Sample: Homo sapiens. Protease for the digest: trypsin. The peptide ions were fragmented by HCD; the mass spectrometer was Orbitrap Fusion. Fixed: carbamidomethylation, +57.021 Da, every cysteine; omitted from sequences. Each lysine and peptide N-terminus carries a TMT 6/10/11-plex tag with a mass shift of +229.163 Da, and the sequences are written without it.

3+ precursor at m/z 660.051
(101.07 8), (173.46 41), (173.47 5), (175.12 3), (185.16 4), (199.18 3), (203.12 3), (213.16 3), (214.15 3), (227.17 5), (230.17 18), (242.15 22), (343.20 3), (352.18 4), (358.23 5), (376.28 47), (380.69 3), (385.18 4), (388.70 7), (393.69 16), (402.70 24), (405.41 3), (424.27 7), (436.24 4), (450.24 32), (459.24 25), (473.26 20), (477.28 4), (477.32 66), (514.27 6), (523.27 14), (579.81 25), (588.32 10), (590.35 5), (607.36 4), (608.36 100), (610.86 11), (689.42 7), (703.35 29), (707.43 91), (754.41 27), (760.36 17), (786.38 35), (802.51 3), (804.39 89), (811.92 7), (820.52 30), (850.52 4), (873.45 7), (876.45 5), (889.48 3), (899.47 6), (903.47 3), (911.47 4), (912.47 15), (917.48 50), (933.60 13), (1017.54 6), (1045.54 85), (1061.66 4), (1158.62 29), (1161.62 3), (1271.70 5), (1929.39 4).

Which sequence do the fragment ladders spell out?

The neutral mass is 1977.131 Da for the 3+ precursor at m/z 660.051.

y ions read from the C-terminal end; the starting point is water plus a proton (19.018):
y1 376.28: +357.26 = K(+229.16)
y2 477.32: +101.04 = T
y3 608.36: +131.04 = M
y4 707.43: +99.07 = V
y5 820.52: +113.09 = L/I
y6 933.60: +113.08 = L/I
y7 1061.66: +128.06 = Q
Remaining mass between the last y ion and MH+: 916.48 = a stretch of undetermined residues

Stepping through the b ions from the N-terminus, beginning from a proton (1.007):
b(n) 588.32: +587.31 = a stretch of undetermined residues
b(n) 703.35: +115.03 = D
b(n) 804.39: +101.04 = T
b(n) 917.48: +113.09 = L/I
b(n) 1045.54: +128.06 = Q
b(n) 1158.62: +113.08 = L/I
b(n) 1271.70: +113.08 = L/I

That gives [587.31]DTLQLLVMTK; these steps do not settle the rest. Leu and Ile weigh the same, so both are written L.

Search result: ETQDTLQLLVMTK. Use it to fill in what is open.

[+229.1629]-ETQ accounts for the 587.31 gap (calc. 587.312).
The peptide's calculated mass is 1977.122 Da.

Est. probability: 99%
Peak annotations: Q immonium = 101.07; LV-CO internal = 185.16; LL-CO internal = 199.18; LV internal = 213.16; LQ-CO internal = 214.15; LL internal = 227.17; tag ion = 230.17; LQ internal = 242.15; TLQ internal = 343.20; y1 = 376.28; y2 = 477.32; b3 = 588.32; y3-H2O = 590.35; y3 = 608.36; y4-H2O = 689.42; b4 = 703.35; y4 = 707.43; b5-H2O = 786.38; y5-H2O = 802.51; b5 = 804.39; y5 = 820.52; a6 = 889.48; b6-H2O = 899.47; b6 = 917.48; y6 = 933.60; a7 = 1017.54; b7 = 1045.54; y7 = 1061.66; b8 = 1158.62; b9 = 1271.70